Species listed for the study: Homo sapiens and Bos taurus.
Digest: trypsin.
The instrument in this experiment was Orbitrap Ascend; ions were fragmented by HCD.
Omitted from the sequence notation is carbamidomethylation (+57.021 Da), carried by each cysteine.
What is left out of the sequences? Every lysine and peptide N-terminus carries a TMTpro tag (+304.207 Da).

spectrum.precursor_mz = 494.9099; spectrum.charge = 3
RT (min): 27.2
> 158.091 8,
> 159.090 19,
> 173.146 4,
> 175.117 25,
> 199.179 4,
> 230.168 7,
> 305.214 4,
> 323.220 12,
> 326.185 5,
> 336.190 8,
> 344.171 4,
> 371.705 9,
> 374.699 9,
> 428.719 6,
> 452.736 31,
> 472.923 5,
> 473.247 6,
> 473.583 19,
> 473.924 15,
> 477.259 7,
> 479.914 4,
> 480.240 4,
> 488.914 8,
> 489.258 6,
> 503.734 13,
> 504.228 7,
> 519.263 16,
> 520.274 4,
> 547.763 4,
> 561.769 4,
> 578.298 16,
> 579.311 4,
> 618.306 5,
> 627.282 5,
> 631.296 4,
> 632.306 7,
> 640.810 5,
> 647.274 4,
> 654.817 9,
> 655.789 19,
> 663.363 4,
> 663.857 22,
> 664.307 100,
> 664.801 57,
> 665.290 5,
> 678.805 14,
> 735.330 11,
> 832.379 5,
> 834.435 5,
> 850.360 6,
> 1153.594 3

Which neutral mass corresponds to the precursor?
First m/z − 1.00728, then × 3: 1481.708 Da.

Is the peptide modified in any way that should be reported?
No modification to report.

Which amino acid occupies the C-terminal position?
It is arginine (R).

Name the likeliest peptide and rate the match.
GDRDSEGTWR [confident]

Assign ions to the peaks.
158.091	y1-17
159.090	immonium W
175.117	y1
305.214	tag ion
344.171	y2-17
374.699	b4^2
477.259	b2
503.734	y8^2
519.263	y4
561.769	b8^2
735.330	y6
850.360	y7

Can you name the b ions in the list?
b2, b4 and b8.

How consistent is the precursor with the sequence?
The calculated m/z is 494.9134, so the error is -7.1 ppm.

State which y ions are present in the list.
y1, y4, y6, y7 and y8.

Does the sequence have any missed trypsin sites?
Uncut after R3; total 1.